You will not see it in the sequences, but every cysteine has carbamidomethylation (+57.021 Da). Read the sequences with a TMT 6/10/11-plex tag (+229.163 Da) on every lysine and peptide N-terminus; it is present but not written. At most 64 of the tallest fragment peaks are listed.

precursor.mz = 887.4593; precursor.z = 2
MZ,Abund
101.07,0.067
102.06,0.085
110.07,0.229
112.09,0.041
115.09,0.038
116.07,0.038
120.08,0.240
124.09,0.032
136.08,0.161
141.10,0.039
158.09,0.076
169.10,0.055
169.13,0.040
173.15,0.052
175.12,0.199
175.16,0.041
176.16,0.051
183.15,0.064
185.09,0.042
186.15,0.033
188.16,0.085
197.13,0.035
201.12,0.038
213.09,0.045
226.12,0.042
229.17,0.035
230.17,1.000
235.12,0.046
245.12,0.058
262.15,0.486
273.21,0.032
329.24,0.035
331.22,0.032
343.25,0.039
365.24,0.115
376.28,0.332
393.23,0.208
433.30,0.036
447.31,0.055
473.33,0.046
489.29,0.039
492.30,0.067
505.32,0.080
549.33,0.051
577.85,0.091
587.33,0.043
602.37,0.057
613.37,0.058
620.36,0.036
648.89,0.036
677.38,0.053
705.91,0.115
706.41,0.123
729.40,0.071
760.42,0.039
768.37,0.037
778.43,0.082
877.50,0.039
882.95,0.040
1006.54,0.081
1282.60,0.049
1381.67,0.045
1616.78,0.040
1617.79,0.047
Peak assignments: 230.17 tag ion, 262.15 y2, 120.08 imm F, 393.23 b1, 175.12 y1, 136.08 imm Y, 365.24 a1, 102.06 imm E, 778.43 b6, 1006.54 b8, 158.09 y1-NH3, 492.30 b2, 245.12 y2-NH3, 677.38 b5, 549.33 b3, 1282.60 y12, 112.09 imm R-NH3, 760.42 b6-H2O, 877.50 b7, 768.37 y6, 620.36 b4
Rank 1: YVGAGTVEFIMDSR
Estimated confidence: very high
PTMs: only the fixed ones
Formula: C76[13C]4H125N18[15N]O24S
Calculated mass: 1772.8970 Da
Matched intensity: 55%
Backbone bonds with an ion: 10 of 13
Protein's organism: Mus musculus
Precursor neutral mass: 1772.904 Da

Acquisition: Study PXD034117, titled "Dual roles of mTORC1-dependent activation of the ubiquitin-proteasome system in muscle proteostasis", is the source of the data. Sampled organism(s): Mus musculus. Conditions of this sample: material: skeletal muscle. Cleavage enzyme: trypsin. For these measurements the instrument was Q Exactive HF.